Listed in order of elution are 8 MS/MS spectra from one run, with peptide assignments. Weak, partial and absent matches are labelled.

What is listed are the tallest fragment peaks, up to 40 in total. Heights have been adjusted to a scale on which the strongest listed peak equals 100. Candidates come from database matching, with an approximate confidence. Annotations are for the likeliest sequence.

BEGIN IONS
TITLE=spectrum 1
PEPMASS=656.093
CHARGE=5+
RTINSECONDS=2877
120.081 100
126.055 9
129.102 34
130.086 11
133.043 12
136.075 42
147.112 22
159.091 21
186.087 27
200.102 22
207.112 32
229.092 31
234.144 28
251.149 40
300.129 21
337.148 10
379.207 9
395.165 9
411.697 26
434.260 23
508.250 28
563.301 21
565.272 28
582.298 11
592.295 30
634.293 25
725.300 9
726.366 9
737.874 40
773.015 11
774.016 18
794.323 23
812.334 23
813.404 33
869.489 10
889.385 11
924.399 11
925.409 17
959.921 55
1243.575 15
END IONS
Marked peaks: y1 +K 147.112, y2 +S 234.144, y4 +SL 434.260, y5 +E 563.301, y6 +Y 726.366, y7 +S 813.404, y11 1243.575, y17(2+) 924.399, y18(2+) +A 959.921, y22(3+) 773.015, b2 +LH 251.149, b4 +GA 379.207, b5 +E 508.250, b6 +G 565.272, b7 +C(cam) 725.300, b8 +S 812.334, y1-H2O 129.102, y1-NH3 130.086, b8-H2O 794.323, int. AN 186.087, int. NN 229.092, int. ANN 300.129, int. HGAE 395.165, immonium F 120.081, immonium C(cam) 133.043, immonium Y 136.075
Best hit: LHGAEGC(cam)SFANNVAAHDSGHDSDLSYESLSK picked at isotope +1
Est. probability: 0.95
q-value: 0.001; Organism: Saccharomyces cerevisiae; Stretches of unproven order: L1-H2, G3-A4, A10-V13, A15-H20, D21-L24, S28-L29

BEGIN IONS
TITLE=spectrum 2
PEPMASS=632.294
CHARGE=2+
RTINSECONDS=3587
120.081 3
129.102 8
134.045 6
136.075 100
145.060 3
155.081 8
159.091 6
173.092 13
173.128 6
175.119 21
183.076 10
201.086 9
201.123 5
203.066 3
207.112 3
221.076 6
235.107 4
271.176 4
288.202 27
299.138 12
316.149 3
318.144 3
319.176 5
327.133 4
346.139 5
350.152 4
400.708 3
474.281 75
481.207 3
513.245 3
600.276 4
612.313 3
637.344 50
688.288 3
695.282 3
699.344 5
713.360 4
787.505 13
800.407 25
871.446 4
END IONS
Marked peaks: y1 +D 134.045, y2 +S 221.076, y7 688.288, b2 +LS 201.123, b3 +D 316.149, b6 +FLH 713.360, y2-H2O 203.066, a2 173.128, immonium F 120.081
Best hit: LSDFLHVSSGSD
Est. probability: 0.85
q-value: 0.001; Organism: Saccharomyces cerevisiae; Stretches of unproven order: L1-S2, F4-L5, V7-G10

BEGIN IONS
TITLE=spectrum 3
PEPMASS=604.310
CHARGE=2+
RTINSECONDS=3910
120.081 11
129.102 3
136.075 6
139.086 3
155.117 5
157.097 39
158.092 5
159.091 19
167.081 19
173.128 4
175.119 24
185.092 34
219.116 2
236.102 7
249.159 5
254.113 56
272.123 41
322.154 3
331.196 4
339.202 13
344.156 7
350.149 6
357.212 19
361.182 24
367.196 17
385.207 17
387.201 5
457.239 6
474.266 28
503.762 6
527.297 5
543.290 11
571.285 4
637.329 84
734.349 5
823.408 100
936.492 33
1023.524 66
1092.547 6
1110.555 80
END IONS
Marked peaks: y1 +R 175.119, y3 +GE 361.182, y4 +I 474.266, y5 +Y 637.329, y6 +W 823.408, y7 +L 936.492, y8 +S 1023.524, y9 +S 1110.555, b2 +PS 185.092, b3 +S 272.123, b4 +L 385.207, b5 +W 571.285, b6 +Y 734.349, y1-NH3 158.092, y3-NH3 344.156, y4-NH3 457.239, y9-H2O 1092.547, b2-H2O 167.081, b3-H2O 254.113, b4-H2O 367.196, a2 157.097, a4 357.212, a5 543.290, int. WY-CO 322.154, int. WY 350.149, int. SLW 387.201, immonium Y 136.075, immonium W 159.091
Best hit: PSSLWYIGER
Est. probability: 0.99
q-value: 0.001; Organism: Saccharomyces cerevisiae; Stretches of unproven order: G8-E9

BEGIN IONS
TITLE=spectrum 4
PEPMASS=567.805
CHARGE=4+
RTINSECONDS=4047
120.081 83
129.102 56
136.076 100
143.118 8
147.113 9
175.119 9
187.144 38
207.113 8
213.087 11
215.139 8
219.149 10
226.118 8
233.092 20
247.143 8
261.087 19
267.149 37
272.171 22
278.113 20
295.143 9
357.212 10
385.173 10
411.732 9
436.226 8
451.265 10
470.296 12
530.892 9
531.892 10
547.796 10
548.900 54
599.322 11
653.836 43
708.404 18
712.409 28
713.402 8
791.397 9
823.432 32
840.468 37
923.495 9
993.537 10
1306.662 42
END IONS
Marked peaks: y1 +R 175.119, y3 +LY 451.265, y5 +KE 708.404, y6 +D 823.432, y8 +AV 993.537, y9(2+) +T 547.796, y11 +PD 1306.662, y11(2+) 653.836, y11(3+) 436.226, b2 +YN 278.113, b2-NH3 261.087, int. LDK 357.212, int. PDTA 385.173, int. ILDK 470.296, immonium Y 136.076
Best hit: YNTILDKIPDTAVDKELYR picked at isotope +1
Est. probability: 0.90
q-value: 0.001; Organism: Saccharomyces cerevisiae; Stretches of unproven order: Y1-N2, T3-I8, P9-D10, A12-V13, K15-E16, L17-Y18

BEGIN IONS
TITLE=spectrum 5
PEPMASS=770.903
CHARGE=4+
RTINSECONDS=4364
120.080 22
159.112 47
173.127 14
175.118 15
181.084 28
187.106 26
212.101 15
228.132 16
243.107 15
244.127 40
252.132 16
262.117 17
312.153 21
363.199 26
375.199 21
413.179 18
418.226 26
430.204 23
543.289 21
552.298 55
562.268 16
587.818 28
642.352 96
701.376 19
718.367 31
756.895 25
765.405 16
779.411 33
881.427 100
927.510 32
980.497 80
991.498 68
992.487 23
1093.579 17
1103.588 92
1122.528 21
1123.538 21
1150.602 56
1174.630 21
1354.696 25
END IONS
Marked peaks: y1 +R 175.118, y5 642.352, y6 +H 779.411, y9 +PNL 1103.588, y9(2+) 552.298, y10 +A 1174.630, y10(2+) 587.818, y12(2+) +NL 701.376, y13(2+) +Q 765.405, b6 562.268, b10 991.498, b11 +M 1122.528, y9-H2O(2+) 543.289, y13-NH3(2+) 756.895, int. PN 212.101, int. VQ 228.132, int. QN 243.107, b11 isotope 1123.538
Best hit: VNGGHPVTTQMVETVQNLAPNLHPEQIR picked at isotope +1
Est. probability: 0.90
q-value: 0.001; Organism: Saccharomyces cerevisiae; Stretches of unproven order: V1-P6, V7-Q10, V12-V15, N17-L18, P20-L22, P24-I27

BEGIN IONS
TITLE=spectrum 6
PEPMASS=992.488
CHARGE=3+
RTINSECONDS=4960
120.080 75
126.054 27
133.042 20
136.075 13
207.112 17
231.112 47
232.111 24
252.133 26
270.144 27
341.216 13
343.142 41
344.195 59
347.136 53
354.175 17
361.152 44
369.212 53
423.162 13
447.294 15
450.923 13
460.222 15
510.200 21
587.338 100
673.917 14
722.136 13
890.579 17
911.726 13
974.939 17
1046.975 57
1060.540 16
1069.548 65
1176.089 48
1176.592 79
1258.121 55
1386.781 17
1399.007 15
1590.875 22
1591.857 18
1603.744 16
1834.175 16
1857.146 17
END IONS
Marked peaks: y5 587.338, y12 1386.781, y14 +GF 1590.875, y21(2+) 1176.592, y22(2+) +Y 1258.121, b3 +ISC(cam) 361.152, b4 +V 460.222, b3-H2O 343.142, int. SC(cam)V 347.136, int. SC(cam)VY 510.200, immonium F 120.080, immonium C(cam) 133.042, immonium Y 136.075
Best hit: ISC(cam)VYPGN(deam)FESEGFTVEQLTKPEITK picked at isotope +1
Est. probability: 0.55
Could also be: ISC(cam)VYPGNFESEGFTVEQLTKPEITK picked at isotope +2, probability 0.05

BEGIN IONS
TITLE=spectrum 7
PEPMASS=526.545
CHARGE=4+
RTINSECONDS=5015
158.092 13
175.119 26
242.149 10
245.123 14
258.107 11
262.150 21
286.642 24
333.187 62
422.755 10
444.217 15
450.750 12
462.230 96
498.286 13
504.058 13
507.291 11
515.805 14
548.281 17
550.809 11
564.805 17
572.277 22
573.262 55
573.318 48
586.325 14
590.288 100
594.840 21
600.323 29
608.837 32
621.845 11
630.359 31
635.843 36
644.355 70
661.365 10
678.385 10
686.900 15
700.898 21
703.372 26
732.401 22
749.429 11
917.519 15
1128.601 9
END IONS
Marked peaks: y1 +R 175.119, y2 +S 262.150, y3 +A 333.187, y4 +E 462.230, y5 +Q 590.288, y6 +L 703.372, b4 548.281, b5 +L 661.365, b6 +A 732.401, b7 +K(cam) 917.519, b8(2+) +L 515.805, b9(2+) +D 573.318, b10(2+) +A 608.837, b11(2+) +A 644.355, b12(2+) +L 700.898, y1-NH3 158.092, y2-NH3 245.123, y4-H2O 444.217, y5-H2O 572.277, y5-NH3 573.262, y5-H2O(2+) 286.642, b7-NH3(2+) 450.750, b8-NH3(2+) 507.291, b9-NH3 1128.601, b9-NH3(2+) 564.805, b10-NH3(2+) 600.323, b11-NH3(2+) 635.843, int. LQ 242.149, int. QE 258.107
Best hit: YRIDLAK(cam)LDAALLQEASR
Est. probability: 0.90
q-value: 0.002; Organism: Saccharomyces cerevisiae; Stretches of unproven order: Y1-D4

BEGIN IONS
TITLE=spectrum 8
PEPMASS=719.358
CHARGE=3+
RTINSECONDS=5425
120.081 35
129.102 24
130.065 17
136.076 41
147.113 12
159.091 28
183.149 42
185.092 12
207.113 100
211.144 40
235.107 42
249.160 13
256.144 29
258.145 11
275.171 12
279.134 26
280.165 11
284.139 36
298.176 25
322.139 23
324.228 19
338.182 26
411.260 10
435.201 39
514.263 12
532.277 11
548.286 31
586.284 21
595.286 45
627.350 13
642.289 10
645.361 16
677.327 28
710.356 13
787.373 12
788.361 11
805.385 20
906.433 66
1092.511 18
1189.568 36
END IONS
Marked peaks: y1 +K 147.113, y2 +Q 275.171, y3 +C(cam) 435.201, y4 +L 548.286, y5 +E 677.327, y6 +Q 805.385, y7 +T 906.433, y8 +W 1092.511, y9 +P 1189.568, y9(2+) 595.286, b2 +SF 235.107, b3 +S 322.139, b5 +PI 532.277, b6 +I 645.361, y1-H2O 129.102, y2-NH3 258.145, y6-H2O 787.373, y6-NH3 788.361, y9-H2O(2+) 586.284, b5-H2O 514.263, b6-H2O 627.350, a2 207.113, int. PI-CO 183.149, int. SP 185.092, int. PI 211.144, int. PW-CO 256.144, int. SPI-H2O 280.165, int. PW 284.139, int. SPI 298.176, int. PII 324.228, int. SPII 411.260, int. PWTQE 642.289, immonium F 120.081, immonium Y 136.076, immonium W 159.091
Best hit: SFSPIIYGTPWTQELC(cam)QK picked at isotope +1
Est. probability: 0.99
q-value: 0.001; Organism: Saccharomyces cerevisiae; Stretches of unproven order: S1-F2, P4-I5, Y7-T9

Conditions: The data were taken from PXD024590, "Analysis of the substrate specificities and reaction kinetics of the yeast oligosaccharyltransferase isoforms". Species: Saccharomyces cerevisiae. Experimental condition: strain: BY4742 derivative; material: purified oligosaccharyltransferase complex; genotype: OST3 complex only (ost6 deletion, OST3 overexpression, OST4-1D4 tag); extract: tryptic peptides, EndoH deglycosylated. Enzymatic digestion was performed using trypsin. Note that the data were acquired on Q Exactive with HCD fragmentation.